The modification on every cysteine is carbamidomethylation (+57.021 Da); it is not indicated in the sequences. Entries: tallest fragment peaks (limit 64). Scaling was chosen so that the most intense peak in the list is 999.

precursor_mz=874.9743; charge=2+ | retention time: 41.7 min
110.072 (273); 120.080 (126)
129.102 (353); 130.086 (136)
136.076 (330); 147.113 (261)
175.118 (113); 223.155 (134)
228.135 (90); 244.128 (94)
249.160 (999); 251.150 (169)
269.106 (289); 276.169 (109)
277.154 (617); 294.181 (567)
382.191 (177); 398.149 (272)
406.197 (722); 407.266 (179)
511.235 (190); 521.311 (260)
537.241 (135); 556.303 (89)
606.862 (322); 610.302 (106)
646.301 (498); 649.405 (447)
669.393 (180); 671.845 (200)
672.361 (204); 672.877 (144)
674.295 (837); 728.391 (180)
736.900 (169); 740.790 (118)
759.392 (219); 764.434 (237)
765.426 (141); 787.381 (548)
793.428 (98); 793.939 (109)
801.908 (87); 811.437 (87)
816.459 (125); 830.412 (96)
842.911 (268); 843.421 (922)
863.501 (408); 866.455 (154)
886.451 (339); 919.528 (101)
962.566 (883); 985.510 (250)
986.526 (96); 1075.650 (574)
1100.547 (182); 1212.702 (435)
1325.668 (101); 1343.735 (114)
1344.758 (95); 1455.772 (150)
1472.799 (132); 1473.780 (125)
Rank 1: YIEMHIVVDKNLFK
Confidence: very strong
Competing matches: none
Modifications: none | Chemical formula: C82H129N19O21S | Monoisotopic mass: 1747.9331 Da | Order not shown by the fragments: Y1-I2
Labelled peaks:
m/z 110.072: imm H
m/z 120.080: imm F
m/z 129.102: y_1-H2O
m/z 130.086: y_1-NH3
m/z 136.076: imm Y
m/z 147.113: y_1
m/z 223.155: int(HI-CO)
m/z 228.135: int(NL)
m/z 244.128: int(DK)
m/z 249.160: a_2
m/z 251.150: int(HI)
m/z 269.106: int(MH)
m/z 276.169: y_2-H2O
m/z 277.154: b_2
m/z 294.181: y_2
m/z 382.191: int(MHI)
m/z 398.149: int(EMH)
m/z 406.197: b_3
m/z 407.266: y_3
m/z 511.235: int(IEMH)
m/z 521.311: y_4
m/z 537.241: b_4
m/z 606.862: y_10 2+
m/z 646.301: a_5
m/z 649.405: y_5
m/z 671.845: b_11 2+
m/z 674.295: b_5
m/z 728.391: b_12 2+
m/z 736.900: y_12 2+
m/z 764.434: y_6
m/z 787.381: b_6
m/z 863.501: y_7
m/z 866.455: parent-NH3 2+
m/z 886.451: b_7
m/z 962.566: y_8
m/z 985.510: b_8
m/z 1075.650: y_9
m/z 1100.547: b_9
m/z 1212.702: y_10
m/z 1325.668: b_11-NH3
m/z 1343.735: y_11
m/z 1455.772: b_12
m/z 1472.799: y_12

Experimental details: The sample: run type: standard. Fragmentation used: HCD. No biological sample was used; the peptides were synthesised.